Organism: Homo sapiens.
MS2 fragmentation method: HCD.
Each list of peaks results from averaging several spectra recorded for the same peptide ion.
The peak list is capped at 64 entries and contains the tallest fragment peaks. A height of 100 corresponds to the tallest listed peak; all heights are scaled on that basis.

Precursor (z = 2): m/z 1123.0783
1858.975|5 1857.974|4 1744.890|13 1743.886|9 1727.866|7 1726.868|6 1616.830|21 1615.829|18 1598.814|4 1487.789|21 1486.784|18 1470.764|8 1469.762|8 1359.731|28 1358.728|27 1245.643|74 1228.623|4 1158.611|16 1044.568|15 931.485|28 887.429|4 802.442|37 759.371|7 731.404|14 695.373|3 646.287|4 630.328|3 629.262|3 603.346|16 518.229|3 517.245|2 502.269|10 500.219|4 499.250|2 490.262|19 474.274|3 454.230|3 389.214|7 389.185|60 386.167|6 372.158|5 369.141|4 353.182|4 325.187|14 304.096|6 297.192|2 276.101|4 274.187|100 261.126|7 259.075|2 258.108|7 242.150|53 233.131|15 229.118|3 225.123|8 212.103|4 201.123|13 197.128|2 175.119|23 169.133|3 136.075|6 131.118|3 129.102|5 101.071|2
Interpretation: LQM[+15.9949]IQEQISNLEAQITDVR (prob. 99%)
Mods: oxidation on M3
Chemical formula: C94H161N27O34S
Protein's organism: Homo sapiens
Order taken from the database: L1-Q2
Fragment assignments: y2+ at 274.187; y11+ at 1245.643; b3+ at 389.185; b2+ at 242.150; y7+ at 802.442; y12+ isotope at 1359.731; y8+ at 931.485; y12+ at 1358.728; y1+ at 175.119; y14+ isotope at 1616.830; y13+ isotope at 1487.789; y4+ at 490.262; y13+ at 1486.784; y14+ at 1615.829; y5+ at 603.346; y10+ at 1158.611; int(M[+15.9949]I-CO) at 233.131; y9+ at 1044.568; y6+ at 731.404; b3-CH4SO+ at 325.187; y15+ isotope at 1744.890; int(IS) at 201.123; b4+ at 502.269; y15+ at 1743.886; y13-NH3+ isotope at 1470.764; b2-NH3+ at 225.123; y13-NH3+ at 1469.762; y3+ at 389.214; int(QE) at 258.108; y15-NH3+ isotope at 1727.866; int(M[+15.9949]I) at 261.126; b6+ at 759.371; y15-NH3+ at 1726.868; int(QEQ) at 386.167; b3-NH3+ at 372.158; y14-NH3+ at 1598.814; b7+ at 887.429; int(QM[+15.9949]) at 276.101; y11-NH3+ at 1228.623; b5+ at 630.328; a4+ at 474.274; int(M[+15.9949]IQE) at 518.229; b6-CH4SO+ at 695.373; imm(Q) at 101.071; int(QM[+15.9949]IQ) at 517.245; int(IQEQ) at 499.250